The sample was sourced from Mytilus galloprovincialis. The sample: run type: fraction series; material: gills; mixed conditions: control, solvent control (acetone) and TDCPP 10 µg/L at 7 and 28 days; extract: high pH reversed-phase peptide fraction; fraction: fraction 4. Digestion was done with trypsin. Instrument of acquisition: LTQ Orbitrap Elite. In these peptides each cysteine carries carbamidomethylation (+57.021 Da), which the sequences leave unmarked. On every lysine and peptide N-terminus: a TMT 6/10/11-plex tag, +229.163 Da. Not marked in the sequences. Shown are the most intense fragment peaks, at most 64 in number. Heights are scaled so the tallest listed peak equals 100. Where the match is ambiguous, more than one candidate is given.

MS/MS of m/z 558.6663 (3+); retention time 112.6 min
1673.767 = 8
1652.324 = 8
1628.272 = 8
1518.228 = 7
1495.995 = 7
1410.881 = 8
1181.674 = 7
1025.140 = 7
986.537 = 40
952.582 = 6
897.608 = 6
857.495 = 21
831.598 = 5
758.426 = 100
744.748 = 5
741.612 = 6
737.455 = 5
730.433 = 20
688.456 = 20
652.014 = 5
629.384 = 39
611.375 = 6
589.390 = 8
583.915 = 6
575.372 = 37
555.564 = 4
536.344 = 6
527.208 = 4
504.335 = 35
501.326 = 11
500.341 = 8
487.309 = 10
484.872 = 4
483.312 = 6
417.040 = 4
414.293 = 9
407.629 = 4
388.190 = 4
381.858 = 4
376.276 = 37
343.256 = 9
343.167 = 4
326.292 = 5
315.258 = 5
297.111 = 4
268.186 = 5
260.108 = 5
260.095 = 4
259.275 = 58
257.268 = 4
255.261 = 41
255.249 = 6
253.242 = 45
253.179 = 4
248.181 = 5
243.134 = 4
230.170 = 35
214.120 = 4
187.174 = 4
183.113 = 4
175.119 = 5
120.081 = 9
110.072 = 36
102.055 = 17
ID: LASQEVELAQK, 99%
Mods: only the fixed ones
Molecular formula: C68[13C]8H130N16[15N]2O23
Monoisotopic mass: 1672.9765 Da
Precursor error: +0.3 ppm
Share of listed intensity explained: 53%
Cleavages seen: 10 of 10
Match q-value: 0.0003
Observed mass: 1672.977 Da
Order taken from the database: none
Explained peaks: immonium E (102.055) | whole tag (230.170) | internal EL (243.134) | a1 (315.258) | b1 (343.256) | y1 (376.276) | b2 (414.293) | b3-18 (483.312) | y2-17 (487.309) | b3 (501.326) | y2 (504.335) | y3 (575.372) | b4-18 (611.375) | b4 (629.384) | y4 (688.456) | a5 (730.433) | b5 (758.426) | b6 (857.495) | b7 (986.537)